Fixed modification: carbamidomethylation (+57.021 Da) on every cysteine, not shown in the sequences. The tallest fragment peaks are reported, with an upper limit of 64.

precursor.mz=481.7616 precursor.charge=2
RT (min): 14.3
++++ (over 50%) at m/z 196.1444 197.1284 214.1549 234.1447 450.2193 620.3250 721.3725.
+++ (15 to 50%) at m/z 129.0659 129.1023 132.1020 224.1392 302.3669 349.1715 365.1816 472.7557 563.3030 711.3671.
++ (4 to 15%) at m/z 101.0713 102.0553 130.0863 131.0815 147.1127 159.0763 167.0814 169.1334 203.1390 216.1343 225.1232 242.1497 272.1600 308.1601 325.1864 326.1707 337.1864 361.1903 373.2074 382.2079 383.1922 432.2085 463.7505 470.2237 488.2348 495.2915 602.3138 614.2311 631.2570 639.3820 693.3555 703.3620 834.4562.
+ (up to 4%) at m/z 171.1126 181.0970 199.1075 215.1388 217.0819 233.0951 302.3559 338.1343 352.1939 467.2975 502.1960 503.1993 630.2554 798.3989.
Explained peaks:
  147.1127 y1
  234.1447 y2
  349.1715 y3
  450.2193 y4
  563.3030 y5
  620.3250 y6
  721.3725 y7
  361.1903 y7++
  834.4562 y8
  242.1497 b2
  129.1023 y1-H2O
  130.0863 y1-NH3
  216.1343 y2-H2O
  432.2085 y4-H2O
  602.3138 y6-H2O
  703.3620 y7-H2O
  224.1392 b2-H2O
  225.1232 b2-NH3
  325.1864 b3-H2O
  326.1707 b3-NH3
  382.2079 b4-H2O
  383.1922 b4-NH3
  495.2915 b5-H2O
  711.3671 b7-H2O
  798.3989 b8-H2O
  101.0713 a1
  214.1549 a2
  472.7557 parent-H2O++
  131.0815 TG-CO internal
  159.0763 TG internal
  171.1126 GL internal
  197.1284 IT-H2O internal
  215.1388 IT internal
  217.0819 TD internal
  272.1600 ITG internal
  373.2074 TGLT internal
Candidate peptides:
1. QITGLTDSK: confident, 99%
Mods: none
Precursor error: +0.6 ppm
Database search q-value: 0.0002
Protein match: Protein translocase subunit SecD (secD, A0A128WSD9)
Protein positions: 409-417
Precursor neutral mass: 961.509 Da
Cleavage: one end was not made by the enzyme

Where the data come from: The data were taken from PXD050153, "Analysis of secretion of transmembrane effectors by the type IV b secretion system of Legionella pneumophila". Sample organism: Legionella pneumophila. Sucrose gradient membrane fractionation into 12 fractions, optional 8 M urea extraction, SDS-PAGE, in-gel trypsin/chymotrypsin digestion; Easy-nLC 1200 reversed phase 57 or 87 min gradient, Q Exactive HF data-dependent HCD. Peptides were produced with trypsin as the protease. Fragmentation was carried out by HCD.